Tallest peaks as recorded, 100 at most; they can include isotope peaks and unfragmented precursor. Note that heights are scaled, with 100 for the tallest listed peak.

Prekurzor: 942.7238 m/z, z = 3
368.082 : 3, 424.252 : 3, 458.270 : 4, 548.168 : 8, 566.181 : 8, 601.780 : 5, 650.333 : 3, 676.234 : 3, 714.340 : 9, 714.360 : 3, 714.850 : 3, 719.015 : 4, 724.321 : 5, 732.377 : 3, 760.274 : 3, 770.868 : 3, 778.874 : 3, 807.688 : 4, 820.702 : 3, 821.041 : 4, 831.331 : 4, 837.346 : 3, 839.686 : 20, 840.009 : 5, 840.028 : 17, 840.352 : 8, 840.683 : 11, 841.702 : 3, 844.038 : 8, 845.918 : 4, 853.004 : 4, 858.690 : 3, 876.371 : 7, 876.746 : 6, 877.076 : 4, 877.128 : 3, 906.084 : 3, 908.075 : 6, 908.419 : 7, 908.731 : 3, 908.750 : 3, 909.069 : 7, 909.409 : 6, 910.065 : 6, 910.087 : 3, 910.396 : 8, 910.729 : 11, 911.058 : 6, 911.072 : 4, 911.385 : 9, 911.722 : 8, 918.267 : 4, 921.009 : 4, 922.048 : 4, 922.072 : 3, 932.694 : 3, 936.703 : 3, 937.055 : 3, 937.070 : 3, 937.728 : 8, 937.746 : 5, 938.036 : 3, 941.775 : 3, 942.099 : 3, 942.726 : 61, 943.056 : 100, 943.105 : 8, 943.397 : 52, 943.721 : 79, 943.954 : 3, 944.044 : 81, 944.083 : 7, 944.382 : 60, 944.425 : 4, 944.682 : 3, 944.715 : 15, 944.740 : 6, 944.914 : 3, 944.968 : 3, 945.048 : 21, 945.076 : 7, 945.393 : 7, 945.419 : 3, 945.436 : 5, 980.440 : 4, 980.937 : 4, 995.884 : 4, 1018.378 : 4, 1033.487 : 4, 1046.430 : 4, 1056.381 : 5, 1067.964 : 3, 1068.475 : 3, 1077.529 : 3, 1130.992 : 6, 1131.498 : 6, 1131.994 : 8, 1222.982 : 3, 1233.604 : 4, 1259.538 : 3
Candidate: AES(ph)PTPGM(ox)AQGM(ox)EPGAGQEGAMFVHAR
Estimated confidence: 0.85
Alternative assignments: AESPT(ph)PGM(ox)AQGM(ox)EPGAGQEGAMFVHAR [0.05]
Modifications: phosphorylation on S3, oxidation on M8 and oxidation on M12
Monoisotopic mass: 2825.1609 Da
Mass error: -4.0 ppm
Matched intensity: 31%
Bonds covered: 7 of 26
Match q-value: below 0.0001
Species: Homo sapiens
Stretches of unproven order: A1-S3, P4-T5, P6-M8, Q10-M12, P14-A16, G17-R27
Fragment matches for the leading candidate:
368.082: b3
548.168: b5-H2O
566.181: b5
601.780: y11++
714.340: y14++
778.874: y15++
840.352: b9-H3PO4
936.703: parent-H2O+++
942.726: parent+++
943.056: parent+++ isotope
943.397: parent+++ 2nd isotope
944.914: y18++
980.440: y19++
980.937: y19++ isotope
1130.992: y22++
1131.498: y22++ isotope
1131.994: y22++ 2nd isotope

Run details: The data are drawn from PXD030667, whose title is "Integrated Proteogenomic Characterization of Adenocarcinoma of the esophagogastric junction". The sample under study is from Homo sapiens. Enzyme: trypsin. Instrument for these spectra: autoflex.